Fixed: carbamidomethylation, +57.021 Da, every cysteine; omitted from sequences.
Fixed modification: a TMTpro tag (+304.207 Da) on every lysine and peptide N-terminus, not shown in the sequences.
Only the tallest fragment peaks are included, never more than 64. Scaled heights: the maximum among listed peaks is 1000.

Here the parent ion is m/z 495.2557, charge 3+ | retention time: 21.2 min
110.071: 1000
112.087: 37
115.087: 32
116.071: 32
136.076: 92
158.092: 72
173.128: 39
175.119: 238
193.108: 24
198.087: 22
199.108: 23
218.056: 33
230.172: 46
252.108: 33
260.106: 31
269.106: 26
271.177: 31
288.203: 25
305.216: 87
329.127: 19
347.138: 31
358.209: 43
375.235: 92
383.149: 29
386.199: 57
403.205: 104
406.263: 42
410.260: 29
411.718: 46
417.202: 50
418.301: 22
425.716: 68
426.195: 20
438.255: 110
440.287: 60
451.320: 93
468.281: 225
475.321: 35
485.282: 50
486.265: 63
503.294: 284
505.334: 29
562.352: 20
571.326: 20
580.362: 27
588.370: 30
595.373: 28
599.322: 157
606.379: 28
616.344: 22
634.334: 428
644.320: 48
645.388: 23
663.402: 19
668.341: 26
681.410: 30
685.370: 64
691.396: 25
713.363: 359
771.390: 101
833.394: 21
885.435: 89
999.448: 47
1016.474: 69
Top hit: YMNHMQSLR (0.99)
Molecular formula: C57[13C]7H103N17[15N]2O17S2
Calculated mass: 1482.7396 Da
Error: +3.8 ppm
Explained intensity: 79%
Cleavages seen: 8 of 8
Protein's organism: Homo sapiens
Neutral mass: 1482.745 Da
Residues whose order the peaks leave open: none
Interpreted peaks:
  110.071 H immonium
  112.087 R-NH3 immonium
  136.076 Y immonium
  158.092 y1-NH3
  175.119 y1
  252.108 internal NH
  260.106 internal MQ
  269.106 internal HM
  271.177 y2-NH3
  288.203 y2
  305.216 intact tag
  329.127 internal MQS-H2O
  347.138 internal MQS
  358.209 y3-NH3
  375.235 y3
  383.149 internal MNH
  386.199 y6^2
  417.202 b4-NH3^2
  425.716 b4^2
  440.287 a1
  468.281 b1
  485.282 y4-H2O
  486.265 y4-NH3
  503.294 y4
  571.326 a2
  599.322 b2
  634.334 y5
  685.370 a3
  713.363 b3
  771.390 y6
  833.394 b4-NH3
  885.435 y7
  999.448 y8-NH3
  1016.474 y8

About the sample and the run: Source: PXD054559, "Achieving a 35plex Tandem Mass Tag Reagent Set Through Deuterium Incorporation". Species sampled: Homo sapiens. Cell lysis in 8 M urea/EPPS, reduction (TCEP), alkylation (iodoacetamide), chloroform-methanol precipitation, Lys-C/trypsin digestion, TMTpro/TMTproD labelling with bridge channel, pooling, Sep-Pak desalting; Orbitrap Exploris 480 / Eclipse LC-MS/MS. Recorded for this sample: material: cells. Digest: trypsin. Which fragmentation method? HCD.